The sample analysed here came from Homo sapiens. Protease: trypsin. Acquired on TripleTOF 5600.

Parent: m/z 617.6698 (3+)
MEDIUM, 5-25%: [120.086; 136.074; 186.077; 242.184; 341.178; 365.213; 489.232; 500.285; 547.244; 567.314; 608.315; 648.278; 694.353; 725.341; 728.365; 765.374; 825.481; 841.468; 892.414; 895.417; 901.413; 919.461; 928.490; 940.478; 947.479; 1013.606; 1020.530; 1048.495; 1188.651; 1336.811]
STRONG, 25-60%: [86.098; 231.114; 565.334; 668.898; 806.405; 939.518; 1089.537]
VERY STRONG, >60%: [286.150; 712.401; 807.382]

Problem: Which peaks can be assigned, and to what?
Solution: {"365.21": "y3 +FAK", "565.33": "y5 +TV", "712.40": "y6 +F", "825.48": "y7 +I", "939.52": "y8 +N", "286.15": "b2 +VW", "500.29": "b4 +IT", "728.37": "b7 +NGG", "841.47": "b8 +L", "86.10": "imm(L/I)"}

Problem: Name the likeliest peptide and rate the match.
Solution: {"VWITNGGLANIFTVFAK": "very high"}

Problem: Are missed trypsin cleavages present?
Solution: It has none.

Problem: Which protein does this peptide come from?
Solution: Complex I assembly factor ACAD9, mitochondrial (ACAD9, Q9H845), residues 212 to 228.